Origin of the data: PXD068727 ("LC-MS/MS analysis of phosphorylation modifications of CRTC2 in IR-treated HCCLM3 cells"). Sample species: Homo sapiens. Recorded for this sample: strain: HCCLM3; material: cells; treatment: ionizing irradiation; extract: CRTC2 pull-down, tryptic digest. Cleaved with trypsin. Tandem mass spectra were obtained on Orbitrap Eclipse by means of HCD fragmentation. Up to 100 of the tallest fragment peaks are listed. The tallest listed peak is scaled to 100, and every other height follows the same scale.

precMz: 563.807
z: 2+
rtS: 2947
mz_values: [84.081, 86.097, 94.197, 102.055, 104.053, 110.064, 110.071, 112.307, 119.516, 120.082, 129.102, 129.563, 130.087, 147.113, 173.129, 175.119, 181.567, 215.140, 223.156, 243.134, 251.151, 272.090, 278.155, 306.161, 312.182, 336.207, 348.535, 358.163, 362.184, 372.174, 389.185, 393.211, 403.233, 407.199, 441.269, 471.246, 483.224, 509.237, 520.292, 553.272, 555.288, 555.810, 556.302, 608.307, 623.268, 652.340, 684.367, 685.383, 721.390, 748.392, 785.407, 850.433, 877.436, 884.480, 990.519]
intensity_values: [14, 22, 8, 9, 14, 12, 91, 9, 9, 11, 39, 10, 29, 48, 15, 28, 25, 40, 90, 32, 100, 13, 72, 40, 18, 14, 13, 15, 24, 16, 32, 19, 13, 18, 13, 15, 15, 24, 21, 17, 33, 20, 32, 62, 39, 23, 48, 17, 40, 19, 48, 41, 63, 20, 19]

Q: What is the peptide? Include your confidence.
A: ELVTQMIHR 0.99

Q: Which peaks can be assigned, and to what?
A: 110.071 H immonium; 785.407 y6; 684.367 y5; 215.140 a2; 555.288 p-NH3^2+; 556.302 y4; 243.134 b2; 175.119 y1; 86.097 L/I immonium; 884.480 y7; 393.211 y6^2+; 312.182 y2; 104.053 M immonium; 102.055 a1
Apparently also in the isolation window: HLEEVLEMK (2+), giving 147.113 y1; 251.151 b2; 278.155 y2; 407.199 y3; 509.237 b4; 608.307 b5; 721.390 b6; 748.392 y6; 850.433 b7; 877.436 y7; 990.519 y8